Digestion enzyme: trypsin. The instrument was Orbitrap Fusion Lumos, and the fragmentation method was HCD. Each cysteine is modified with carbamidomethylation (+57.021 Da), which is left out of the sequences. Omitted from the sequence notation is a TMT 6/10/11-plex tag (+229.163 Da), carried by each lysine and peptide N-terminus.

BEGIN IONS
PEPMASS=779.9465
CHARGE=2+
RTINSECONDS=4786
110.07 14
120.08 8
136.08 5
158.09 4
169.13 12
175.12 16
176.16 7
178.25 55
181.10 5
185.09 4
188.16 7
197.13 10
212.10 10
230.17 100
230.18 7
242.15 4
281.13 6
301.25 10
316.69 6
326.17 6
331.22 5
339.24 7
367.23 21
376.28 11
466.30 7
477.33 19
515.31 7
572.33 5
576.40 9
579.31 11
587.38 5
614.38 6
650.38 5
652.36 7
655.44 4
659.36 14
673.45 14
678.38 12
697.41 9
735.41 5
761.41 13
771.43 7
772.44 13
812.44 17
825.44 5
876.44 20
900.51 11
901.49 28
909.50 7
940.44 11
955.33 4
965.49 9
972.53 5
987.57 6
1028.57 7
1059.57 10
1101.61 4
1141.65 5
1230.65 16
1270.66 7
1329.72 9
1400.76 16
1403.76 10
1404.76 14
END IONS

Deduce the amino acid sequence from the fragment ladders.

For precursor m/z 779.9465 and charge 2+: neutral mass 1557.878 Da.

y series, C-terminal end first, starting from the mass of water plus a proton (19.018):
y1 175.12: +156.10 = R
y(n) 987.57: +812.45 = a gap that this step does not resolve
y(n) 1101.61: +114.04 = N
y(n) 1230.65: +129.04 = E
Final y -> MH+: 328.24 = V with the terminal +229.16

The b series goes from the N-terminus, and its starting value is a proton (1.007):
b(n) 572.33: +571.32 = a gap that this step does not resolve
b(n) 659.36: +87.03 = S
b(n) 772.44: +113.08 = L/I
b(n) 900.51: +128.07 = Q
b(n) 1028.57: +128.06 = Q

From b 1028.57, y 175.12 and the neutral mass: 356.20 = a gap that this step does not resolve

Sequence with mass gaps: VENSLQQ<356.20>R. Any L could be I.

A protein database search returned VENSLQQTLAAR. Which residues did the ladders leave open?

TLAA weighs 356.206, for the gap of 356.20.
Total: 1557.868 Da calculated, 1557.878 Da from the precursor.

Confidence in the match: very strong
Annotation: y1 = 175.12, y9 = 987.57, y10 = 1101.61, y11 = 1230.65, b3 = 572.33, b4 = 659.36, b5 = 772.44, b6 = 900.51, b7 = 1028.57, y1-NH3 = 158.09, a1 = 301.25, precursor-NH3²⁺ = 771.43, tag ion = 230.17